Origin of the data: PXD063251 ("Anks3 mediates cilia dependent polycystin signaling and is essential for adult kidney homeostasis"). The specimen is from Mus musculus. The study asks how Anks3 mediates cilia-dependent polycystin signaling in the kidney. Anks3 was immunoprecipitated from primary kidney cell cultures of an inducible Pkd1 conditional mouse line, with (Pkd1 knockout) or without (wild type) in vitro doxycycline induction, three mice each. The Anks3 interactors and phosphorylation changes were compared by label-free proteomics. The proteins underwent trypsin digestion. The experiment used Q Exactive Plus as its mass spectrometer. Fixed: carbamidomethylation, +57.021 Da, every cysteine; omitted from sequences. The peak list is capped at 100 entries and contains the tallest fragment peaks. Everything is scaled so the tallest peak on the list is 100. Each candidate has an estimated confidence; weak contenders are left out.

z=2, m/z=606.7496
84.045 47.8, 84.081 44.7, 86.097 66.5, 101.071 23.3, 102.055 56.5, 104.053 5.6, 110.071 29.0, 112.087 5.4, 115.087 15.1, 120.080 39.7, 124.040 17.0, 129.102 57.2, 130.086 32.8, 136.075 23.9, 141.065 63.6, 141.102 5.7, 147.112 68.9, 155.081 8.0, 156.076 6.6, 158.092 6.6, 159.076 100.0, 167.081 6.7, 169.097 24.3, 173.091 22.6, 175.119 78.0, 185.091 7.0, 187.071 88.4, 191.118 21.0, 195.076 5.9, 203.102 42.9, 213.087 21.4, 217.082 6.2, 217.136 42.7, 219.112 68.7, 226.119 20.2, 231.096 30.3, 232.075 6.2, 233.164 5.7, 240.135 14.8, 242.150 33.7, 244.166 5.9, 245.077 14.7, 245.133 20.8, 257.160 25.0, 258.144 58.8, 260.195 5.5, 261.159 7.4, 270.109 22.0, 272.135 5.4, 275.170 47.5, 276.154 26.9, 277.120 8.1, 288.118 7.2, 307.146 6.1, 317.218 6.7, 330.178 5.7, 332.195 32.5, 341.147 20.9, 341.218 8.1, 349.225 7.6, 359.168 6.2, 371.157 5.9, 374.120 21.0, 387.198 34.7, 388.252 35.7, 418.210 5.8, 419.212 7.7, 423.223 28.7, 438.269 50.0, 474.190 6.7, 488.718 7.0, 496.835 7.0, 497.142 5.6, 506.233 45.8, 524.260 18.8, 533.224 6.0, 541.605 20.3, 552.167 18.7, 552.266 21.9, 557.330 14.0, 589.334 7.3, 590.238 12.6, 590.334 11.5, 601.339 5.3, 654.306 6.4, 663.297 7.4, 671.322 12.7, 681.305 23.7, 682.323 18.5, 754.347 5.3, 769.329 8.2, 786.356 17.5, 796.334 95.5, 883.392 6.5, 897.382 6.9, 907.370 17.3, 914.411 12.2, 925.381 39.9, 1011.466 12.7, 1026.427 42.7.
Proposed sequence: GETEN[+0.9840]EEFEK
Estimated confidence: 0.99
PTMs: deamidation on N5
Precursor mass error: +1.4 ppm
Cleavages seen: 8 of 9
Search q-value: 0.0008
Protein: Caldesmon 1 (Cald1, E9QA15)
Species: Mus musculus
Neutral mass: 1211.485 Da
Order not shown by the fragments: G1-E2
What each peak is: 84.045 is imm. E-H2O, 84.081 is imm. K-NH3, 102.055 is imm. E, 120.080 is imm. F, 129.102 is y1-H2O, 130.086 is y1-NH3, 147.112 is y1, 159.076 is a2, 187.071 is b2, 258.144 is y2-H2O, 270.109 is b3-H2O, 276.154 is y2, 288.118 is b3, 374.120 is internal-EN[+0.9840]E, 423.223 is y3, 552.266 is y4, 663.297 is y5-H2O, 681.305 is y5, 796.334 is y6, 907.370 is y7-H2O, 925.381 is y7, 1026.427 is y8